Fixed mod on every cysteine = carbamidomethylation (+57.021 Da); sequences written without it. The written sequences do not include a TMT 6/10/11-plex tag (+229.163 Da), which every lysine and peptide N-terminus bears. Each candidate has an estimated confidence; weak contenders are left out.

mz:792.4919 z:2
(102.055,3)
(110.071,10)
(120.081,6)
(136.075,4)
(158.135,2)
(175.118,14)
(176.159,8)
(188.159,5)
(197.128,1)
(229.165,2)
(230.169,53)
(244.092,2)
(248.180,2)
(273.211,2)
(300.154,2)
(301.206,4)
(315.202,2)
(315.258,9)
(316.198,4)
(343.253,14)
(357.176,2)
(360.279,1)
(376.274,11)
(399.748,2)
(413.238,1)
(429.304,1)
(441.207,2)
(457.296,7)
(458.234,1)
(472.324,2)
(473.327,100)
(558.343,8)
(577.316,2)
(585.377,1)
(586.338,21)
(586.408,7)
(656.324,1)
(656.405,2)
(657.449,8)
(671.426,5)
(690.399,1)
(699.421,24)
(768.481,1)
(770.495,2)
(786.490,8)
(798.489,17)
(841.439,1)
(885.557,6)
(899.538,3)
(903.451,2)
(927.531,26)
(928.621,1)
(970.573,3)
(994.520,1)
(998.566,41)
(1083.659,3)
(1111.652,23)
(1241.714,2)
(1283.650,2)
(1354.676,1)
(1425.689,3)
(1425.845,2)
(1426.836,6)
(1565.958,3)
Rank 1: LNELVEAIPK, near certain
PTMs: only the fixed ones; Calculated monoisotopic mass: 1582.9700 Da; Explained intensity: 80%; Bonds covered: 9 of 9; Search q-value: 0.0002; From protein: Gametogenetin-binding protein 2 (NEMVEDRAFT_v1g12480, A7T0J4); Protein positions: 143-152; Taxon: Nematostella vectensis; Measured neutral mass: 1582.969 Da
Marked peaks:
* 473.327 = y2
* 230.169 = cleaved tag
* 998.566 = b7
* 927.531 = b6
* 699.421 = b4
* 1111.652 = b8
* 586.338 = b3
* 798.489 = b5
* 343.253 = b1
* 376.274 = y1
* 315.258 = a1
* 558.343 = a3
* 786.490 = y5
* 657.449 = y4
* 457.296 = b2
* 586.408 = y3
* 885.557 = y6
* 671.426 = a4
* 1083.659 = a8
* 899.538 = a6
* 102.055 = immonium E
* 970.573 = a7
* 770.495 = a5
* 244.092 = internal NE
* 357.176 = internal NEL
* 1241.714 = y9
* 300.154 = internal VEA
* 413.238 = internal LVEA
* 768.481 = y5-H2O
* 429.304 = a2

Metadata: Sample source (organism): Nematostella vectensis. enzyme=trypsin. The peptides were measured on Q Exactive.